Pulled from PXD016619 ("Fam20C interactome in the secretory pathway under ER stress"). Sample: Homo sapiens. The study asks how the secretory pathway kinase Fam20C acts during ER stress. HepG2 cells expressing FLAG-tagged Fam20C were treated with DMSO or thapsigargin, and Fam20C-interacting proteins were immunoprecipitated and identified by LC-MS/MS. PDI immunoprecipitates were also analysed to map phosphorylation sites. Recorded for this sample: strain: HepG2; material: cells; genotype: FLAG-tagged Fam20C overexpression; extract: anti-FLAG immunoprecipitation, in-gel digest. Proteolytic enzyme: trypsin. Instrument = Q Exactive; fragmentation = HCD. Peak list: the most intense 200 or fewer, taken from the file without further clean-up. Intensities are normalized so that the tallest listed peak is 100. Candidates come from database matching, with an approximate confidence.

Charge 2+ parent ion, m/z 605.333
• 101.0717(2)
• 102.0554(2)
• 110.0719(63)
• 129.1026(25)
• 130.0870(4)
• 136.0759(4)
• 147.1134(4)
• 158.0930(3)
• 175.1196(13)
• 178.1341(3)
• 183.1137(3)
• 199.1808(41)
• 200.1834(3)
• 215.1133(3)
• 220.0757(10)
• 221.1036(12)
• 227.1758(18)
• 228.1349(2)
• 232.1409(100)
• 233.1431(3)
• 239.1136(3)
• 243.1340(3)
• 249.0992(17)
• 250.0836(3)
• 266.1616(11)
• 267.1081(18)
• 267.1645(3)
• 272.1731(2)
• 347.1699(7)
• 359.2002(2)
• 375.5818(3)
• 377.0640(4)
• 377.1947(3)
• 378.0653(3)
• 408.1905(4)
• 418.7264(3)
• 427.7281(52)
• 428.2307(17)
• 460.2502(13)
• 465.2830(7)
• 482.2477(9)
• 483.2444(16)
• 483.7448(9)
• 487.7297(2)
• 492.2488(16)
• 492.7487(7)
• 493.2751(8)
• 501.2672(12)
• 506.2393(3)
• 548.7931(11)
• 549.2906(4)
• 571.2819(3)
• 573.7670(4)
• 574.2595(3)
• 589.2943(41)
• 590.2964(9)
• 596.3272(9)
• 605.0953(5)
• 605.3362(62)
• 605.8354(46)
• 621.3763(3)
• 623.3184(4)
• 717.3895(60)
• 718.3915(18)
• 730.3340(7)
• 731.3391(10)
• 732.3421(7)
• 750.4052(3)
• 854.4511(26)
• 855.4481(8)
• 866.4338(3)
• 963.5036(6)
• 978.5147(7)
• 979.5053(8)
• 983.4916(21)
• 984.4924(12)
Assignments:
m/z 175.1196: y(1) +R
m/z 232.1409: y(2) +G
m/z 347.1699: y(3) +D
m/z 460.2502: y(4) +I
m/z 589.2943: y(5) +E
m/z 717.3895: y(6) +K
m/z 359.2002: y(6)^2+
m/z 854.4511: y(7) +H
m/z 427.7281: y(7)^2+
m/z 983.4916: y(8) +E
m/z 492.2488: y(8)^2+
m/z 548.7931: y(9)^2+ +L
m/z 227.1758: b(2) +LL
m/z 493.2751: b(4) +EH
m/z 621.3763: b(5) +K
m/z 750.4052: b(6) +E
m/z 978.5147: b(8) +ID
m/z 158.0930: y(1)-17
m/z 215.1133: y(2)-17
m/z 571.2819: y(5)-18
m/z 418.7264: y(7)-18^2+
m/z 483.2444: y(8)-18^2+
m/z 199.1808: a(2)
m/z 465.2830: a(4)
m/z 596.3272: precursor-18^2+
m/z 605.3362: precursor^2+
m/z 239.1136: int EH-28
m/z 243.1340: int LE
m/z 249.0992: int EH-18
m/z 266.1616: int HK
m/z 267.1081: int EH
m/z 102.0554: immonium E
m/z 110.0719: immonium H
m/z 200.1834: a(2) isotope
m/z 233.1431: y(2) isotope
m/z 267.1645: int HK isotope
m/z 428.2307: y(7)^2+ isotope
m/z 483.7448: y(8)-18^2+ isotope
m/z 492.7487: y(8)^2+ isotope
m/z 549.2906: y(9)^2+ isotope
m/z 590.2964: y(5) isotope
m/z 605.8354: precursor^2+ isotope
m/z 718.3915: y(6) isotope
m/z 855.4481: y(7) isotope
m/z 984.4924: y(8) isotope
What it could be: {"LLEHKEIDGR": "firm"}
Chemical formula: C52H88N16O17; Calculated mass: 1208.6513 Da; Intensity explained: 82%; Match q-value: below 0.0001; Taxon: Homo sapiens